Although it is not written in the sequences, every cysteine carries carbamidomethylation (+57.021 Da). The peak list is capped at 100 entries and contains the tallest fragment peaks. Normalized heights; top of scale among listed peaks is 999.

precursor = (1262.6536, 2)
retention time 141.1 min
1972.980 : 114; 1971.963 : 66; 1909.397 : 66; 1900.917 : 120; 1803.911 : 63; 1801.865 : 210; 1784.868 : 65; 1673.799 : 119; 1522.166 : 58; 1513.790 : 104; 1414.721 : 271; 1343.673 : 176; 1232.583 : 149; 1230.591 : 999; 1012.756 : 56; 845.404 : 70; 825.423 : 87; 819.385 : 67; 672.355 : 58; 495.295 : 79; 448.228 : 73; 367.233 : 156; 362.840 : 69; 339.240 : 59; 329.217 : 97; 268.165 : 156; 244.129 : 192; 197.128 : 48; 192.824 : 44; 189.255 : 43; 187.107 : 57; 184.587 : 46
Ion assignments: 448.228 y3 +CLR, 1230.591 y9, 1343.673 y10 +L, 1414.721 y11 +A, 1513.790 y12 +V, 1673.799 y13 +C, 1801.865 y14 +Q, 1900.917 y15 +V, 1971.963 y16 +A, 187.107 b2 +SV, 244.129 b3 +G, 672.355 y5-H2O, 1784.868 y14-NH3, 197.128 int(PV), 268.165 int(GLP), 367.233 int(VGLP), 1972.980 y16 13C
Interpretation: SVGLPVAVQCVALPWQEELCLR [high, 99%]
PTMs: only the fixed ones
Precursor mass error: -2.0 ppm
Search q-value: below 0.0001
Taxon: Homo sapiens
Measured neutral mass: 2523.293 Da

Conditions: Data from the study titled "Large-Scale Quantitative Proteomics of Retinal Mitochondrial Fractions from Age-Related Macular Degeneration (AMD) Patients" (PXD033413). The sample was prepared from Homo sapiens. The protein sample was treated with trypsin for digestion. Analysis was carried out on Orbitrap Fusion Lumos.